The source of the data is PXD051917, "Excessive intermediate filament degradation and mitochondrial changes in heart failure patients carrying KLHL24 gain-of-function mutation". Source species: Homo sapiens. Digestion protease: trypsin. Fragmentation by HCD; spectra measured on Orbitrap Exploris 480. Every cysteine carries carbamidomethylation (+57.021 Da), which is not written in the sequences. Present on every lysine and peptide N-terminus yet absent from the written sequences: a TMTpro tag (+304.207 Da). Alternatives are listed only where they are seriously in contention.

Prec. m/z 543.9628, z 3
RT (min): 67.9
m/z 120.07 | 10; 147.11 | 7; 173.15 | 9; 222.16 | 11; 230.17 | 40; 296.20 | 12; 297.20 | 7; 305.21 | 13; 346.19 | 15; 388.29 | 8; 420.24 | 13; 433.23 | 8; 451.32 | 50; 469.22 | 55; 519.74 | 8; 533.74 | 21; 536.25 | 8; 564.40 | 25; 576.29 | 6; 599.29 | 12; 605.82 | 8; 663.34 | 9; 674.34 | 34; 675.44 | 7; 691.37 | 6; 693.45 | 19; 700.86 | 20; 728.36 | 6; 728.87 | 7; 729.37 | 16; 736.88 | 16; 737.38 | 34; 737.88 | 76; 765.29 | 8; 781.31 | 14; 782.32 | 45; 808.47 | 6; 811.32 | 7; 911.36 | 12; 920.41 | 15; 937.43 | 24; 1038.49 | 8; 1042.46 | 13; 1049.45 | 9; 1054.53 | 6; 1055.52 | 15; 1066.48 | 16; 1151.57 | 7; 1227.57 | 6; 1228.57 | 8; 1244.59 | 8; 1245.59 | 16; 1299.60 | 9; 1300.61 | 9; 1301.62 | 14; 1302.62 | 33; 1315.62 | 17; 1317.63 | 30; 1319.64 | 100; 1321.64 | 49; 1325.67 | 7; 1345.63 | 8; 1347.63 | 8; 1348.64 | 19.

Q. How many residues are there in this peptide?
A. Its length is 8 residues.

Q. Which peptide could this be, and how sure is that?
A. DRDMDELK
Reliability: very high, 99%
Competing matches: n/a

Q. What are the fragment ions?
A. b5++ 469.22, y1 451.32, b3-NH3 674.34, y2 564.40, b5 937.43, b6++ 533.74, y3 693.45, b6 1066.48, b5-NH3 920.41, b3++ 346.19, whole tag 305.21, b1 420.24, b6-NH3 1049.45, y7++ 605.82, y3-H2O 675.44, y4 808.47, b3 691.37